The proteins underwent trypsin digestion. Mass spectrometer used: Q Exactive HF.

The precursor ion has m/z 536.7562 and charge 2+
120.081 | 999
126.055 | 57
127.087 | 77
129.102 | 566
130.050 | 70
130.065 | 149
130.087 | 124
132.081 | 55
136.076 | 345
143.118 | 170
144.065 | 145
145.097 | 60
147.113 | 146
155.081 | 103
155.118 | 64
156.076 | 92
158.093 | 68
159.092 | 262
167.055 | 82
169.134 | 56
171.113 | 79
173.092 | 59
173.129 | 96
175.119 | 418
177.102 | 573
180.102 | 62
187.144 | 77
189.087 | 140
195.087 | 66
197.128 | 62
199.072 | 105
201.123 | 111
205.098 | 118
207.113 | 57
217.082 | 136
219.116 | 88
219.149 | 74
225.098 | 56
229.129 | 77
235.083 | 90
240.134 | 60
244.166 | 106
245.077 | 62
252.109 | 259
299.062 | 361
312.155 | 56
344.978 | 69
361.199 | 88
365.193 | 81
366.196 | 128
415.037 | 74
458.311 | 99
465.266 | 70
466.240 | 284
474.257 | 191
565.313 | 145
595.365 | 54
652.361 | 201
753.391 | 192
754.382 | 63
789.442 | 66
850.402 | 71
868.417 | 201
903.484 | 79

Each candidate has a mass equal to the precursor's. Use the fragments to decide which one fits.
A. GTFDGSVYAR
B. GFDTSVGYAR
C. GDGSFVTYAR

B - GFDTSVGYAR. For the b and y ions, the match counts are 1 for A, 6 for B and 1 for C.

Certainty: firm, 99%
Explained peaks:
120.081	immonium F
136.076	immonium Y
158.093	y1-NH3
175.119	y1
177.102	a2
205.098	b2
229.129	y2-NH3
466.240	y4
565.313	y5
753.391	y7
850.402	y8-H2O
868.417	y8